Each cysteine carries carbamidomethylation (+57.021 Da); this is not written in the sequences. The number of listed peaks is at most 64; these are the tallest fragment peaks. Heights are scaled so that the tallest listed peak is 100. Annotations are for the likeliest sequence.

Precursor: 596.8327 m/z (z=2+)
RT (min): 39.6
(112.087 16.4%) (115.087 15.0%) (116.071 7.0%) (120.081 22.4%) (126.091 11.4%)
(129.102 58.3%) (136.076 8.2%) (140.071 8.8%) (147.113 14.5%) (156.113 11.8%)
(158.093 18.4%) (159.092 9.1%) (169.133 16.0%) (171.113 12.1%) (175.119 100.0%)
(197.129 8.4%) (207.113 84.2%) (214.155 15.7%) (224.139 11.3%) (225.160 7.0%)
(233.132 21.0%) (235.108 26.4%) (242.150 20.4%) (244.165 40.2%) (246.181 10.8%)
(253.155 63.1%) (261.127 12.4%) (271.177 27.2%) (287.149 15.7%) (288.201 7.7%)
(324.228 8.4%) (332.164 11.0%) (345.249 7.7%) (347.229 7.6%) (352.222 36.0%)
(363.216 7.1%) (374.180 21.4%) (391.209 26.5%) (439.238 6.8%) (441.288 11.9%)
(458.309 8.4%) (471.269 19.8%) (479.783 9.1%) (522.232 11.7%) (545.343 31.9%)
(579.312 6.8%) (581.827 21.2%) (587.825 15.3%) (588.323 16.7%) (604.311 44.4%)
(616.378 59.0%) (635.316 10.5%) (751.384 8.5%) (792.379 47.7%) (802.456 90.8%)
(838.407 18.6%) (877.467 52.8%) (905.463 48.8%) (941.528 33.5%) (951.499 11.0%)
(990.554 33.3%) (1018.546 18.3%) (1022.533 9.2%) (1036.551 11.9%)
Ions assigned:
112.087: imm R-NH3
120.081: imm F
158.093: y1-NH3
159.092: imm W
171.113: internal-GI
175.119: y1
207.113: a2
235.108: b2
271.177: y2-NH3
288.201: y2
363.216: a3
374.180: b3-NH3
391.209: b3
458.309: y4
471.269: y8-NH3++
479.783: y8++
545.343: y5
587.825: prec-H2O++
588.323: prec-NH3++
616.378: y6
792.379: b7
802.456: y7
877.467: a8
905.463: b8
941.528: y8-NH3
990.554: a9
1018.546: b9
Candidates, best first:
- SFRWASGILR, 0.99
Chemical formula: C55H85N17O13; Share of listed intensity explained: 58%; Backbone bonds with an ion: 8 of 9; Measured neutral mass: 1191.651 Da; Order taken from the database: S1-F2

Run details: Experimental condition: run type: standard. How were the ions fragmented? By HCD. Sample: chemically synthesised peptides.